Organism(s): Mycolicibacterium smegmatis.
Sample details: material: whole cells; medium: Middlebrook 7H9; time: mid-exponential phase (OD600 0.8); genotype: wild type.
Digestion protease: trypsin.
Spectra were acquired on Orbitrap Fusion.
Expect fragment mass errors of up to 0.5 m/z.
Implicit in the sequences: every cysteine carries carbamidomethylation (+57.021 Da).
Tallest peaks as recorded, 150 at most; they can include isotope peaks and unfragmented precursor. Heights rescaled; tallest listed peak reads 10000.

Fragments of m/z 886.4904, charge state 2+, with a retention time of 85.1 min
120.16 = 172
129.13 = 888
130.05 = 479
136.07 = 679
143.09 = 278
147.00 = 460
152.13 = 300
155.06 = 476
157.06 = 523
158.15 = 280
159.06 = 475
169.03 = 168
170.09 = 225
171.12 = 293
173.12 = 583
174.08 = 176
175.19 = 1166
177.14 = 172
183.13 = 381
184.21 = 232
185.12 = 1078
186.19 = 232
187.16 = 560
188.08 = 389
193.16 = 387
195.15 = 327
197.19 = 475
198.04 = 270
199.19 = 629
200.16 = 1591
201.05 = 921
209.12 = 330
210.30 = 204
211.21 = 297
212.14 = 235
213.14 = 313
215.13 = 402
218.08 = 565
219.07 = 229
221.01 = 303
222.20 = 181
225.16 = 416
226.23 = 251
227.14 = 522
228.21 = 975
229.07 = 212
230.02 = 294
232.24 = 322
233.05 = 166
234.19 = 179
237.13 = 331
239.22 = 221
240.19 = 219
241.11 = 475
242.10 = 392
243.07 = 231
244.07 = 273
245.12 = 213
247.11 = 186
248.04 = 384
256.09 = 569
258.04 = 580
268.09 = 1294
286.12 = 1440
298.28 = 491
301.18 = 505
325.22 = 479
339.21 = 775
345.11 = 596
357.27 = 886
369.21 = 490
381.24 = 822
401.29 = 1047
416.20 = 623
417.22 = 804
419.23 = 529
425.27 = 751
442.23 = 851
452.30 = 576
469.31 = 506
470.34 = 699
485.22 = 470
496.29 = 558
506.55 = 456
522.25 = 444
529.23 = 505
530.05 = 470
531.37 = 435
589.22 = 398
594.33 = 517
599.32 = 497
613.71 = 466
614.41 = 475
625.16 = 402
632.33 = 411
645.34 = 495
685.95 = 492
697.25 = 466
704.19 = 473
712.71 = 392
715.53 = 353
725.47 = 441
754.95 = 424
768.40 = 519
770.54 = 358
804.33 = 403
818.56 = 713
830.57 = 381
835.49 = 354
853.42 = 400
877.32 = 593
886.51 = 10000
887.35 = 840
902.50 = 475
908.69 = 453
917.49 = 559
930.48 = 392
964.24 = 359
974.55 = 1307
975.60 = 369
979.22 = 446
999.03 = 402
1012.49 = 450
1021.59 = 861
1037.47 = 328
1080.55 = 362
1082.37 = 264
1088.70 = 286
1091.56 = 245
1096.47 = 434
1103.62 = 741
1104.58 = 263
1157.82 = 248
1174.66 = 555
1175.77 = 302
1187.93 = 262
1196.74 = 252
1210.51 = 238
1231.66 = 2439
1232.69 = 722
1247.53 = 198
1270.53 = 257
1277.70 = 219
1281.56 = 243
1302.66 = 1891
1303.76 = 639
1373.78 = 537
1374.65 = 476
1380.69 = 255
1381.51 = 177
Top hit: LATLAAGAEGVNTALMLR [0.99]
Molecular formula: C76H134N22O24S; Calculated mass: 1770.9662 Da; Precursor error: +0.0 ppm; Backbone bonds with an ion: 12 of 17; Neutral mass: 1770.966 Da; Order not shown by the fragments: L1-A2, N12-L15, M16-L17
Peak assignments: 175.19 = y1+, 185.12 = b2+, 268.09 = b3-H2O+, 286.12 = b3+, 381.24 = b4-H2O+, 401.29 = y3-H2O+, 419.23 = y3+, 452.30 = b5-H2O+, 470.34 = b5+, 818.56 = y7+, 917.49 = y8+, 974.55 = y9+, 975.60 = y9+ M+1, 1103.62 = y10+, 1104.58 = y10+ M+1, 1174.66 = y11+, 1175.77 = y11+ M+1, 1231.66 = y12+, 1232.69 = y12+ M+1, 1302.66 = y13+, 1303.76 = y13+ M+1, 1373.78 = y14+, 1374.65 = y14+ M+1